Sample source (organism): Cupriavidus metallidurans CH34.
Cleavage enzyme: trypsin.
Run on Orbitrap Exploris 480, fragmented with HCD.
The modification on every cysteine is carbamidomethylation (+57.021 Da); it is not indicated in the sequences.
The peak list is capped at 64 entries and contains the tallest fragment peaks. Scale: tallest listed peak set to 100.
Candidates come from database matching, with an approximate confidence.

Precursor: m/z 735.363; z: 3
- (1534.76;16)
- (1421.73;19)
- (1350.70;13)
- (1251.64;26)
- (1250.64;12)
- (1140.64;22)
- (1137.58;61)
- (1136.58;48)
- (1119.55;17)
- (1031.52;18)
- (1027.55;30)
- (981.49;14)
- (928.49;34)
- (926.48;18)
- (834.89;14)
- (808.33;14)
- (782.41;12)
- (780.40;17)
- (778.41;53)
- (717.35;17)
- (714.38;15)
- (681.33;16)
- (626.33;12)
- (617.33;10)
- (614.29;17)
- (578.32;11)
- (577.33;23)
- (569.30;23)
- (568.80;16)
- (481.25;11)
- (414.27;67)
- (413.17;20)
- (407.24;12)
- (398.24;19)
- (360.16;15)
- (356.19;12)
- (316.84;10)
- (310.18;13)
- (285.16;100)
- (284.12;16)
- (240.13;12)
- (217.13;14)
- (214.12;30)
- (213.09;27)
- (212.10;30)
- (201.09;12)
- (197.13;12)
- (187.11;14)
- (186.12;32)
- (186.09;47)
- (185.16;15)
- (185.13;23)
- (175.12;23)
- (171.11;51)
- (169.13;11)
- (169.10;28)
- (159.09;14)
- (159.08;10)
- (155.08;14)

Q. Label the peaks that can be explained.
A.
y4: 414.27
y5: 577.33
y6: 714.38
y7^2+: 407.24
y8: 928.49
y9: 1027.55
y10: 1140.64
b3: 360.16
b7: 808.33
y11-NH3^2+: 626.33
a2: 217.13

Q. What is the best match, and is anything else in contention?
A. FPDAETM[+15.9949]QQIVDVHYPGIK (prob. 0.99)